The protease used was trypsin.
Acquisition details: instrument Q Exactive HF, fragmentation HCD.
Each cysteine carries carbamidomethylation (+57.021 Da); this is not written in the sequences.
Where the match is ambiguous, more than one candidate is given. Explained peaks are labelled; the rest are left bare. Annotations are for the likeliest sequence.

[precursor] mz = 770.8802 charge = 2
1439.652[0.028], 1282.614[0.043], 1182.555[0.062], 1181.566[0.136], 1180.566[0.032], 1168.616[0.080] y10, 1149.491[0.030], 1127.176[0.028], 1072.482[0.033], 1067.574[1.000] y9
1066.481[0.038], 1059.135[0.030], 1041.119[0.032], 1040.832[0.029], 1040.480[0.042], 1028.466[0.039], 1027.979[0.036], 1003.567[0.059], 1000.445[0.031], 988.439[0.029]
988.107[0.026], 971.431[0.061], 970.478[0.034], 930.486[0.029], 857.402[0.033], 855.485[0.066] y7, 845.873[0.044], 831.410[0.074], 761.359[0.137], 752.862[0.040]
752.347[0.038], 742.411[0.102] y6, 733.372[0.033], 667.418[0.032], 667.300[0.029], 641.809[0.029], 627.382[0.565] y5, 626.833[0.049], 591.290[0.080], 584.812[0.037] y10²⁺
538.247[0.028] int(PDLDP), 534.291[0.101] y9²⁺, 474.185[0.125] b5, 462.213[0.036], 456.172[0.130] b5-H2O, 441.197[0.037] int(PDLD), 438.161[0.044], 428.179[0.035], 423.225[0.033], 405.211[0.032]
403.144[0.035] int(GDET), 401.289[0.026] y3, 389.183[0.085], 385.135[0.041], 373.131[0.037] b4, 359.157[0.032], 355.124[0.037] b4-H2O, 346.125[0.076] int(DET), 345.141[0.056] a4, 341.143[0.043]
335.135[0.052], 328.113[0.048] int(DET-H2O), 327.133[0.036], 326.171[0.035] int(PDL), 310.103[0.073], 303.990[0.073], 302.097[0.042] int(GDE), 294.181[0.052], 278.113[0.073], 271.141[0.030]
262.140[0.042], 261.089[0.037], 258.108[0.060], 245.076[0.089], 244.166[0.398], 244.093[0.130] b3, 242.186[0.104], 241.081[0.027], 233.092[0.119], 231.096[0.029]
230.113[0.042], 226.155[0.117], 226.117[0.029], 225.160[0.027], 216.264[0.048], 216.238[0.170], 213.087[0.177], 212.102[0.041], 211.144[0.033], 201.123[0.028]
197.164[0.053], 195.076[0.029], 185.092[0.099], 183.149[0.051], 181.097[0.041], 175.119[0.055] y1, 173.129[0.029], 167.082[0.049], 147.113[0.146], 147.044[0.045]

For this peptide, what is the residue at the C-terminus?
Arginine (R)

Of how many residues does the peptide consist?
It has 14 residues.

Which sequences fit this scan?
* AGDETPDLDPELLR | confident

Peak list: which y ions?
y1, y3, y5, y6, y7, y9 and y10.

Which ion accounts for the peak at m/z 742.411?
The peak at m/z 742.411 belongs to y6, i.e. the last 6 residues (DPELLR), charge 1+.

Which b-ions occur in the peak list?
b3, b4 and b5.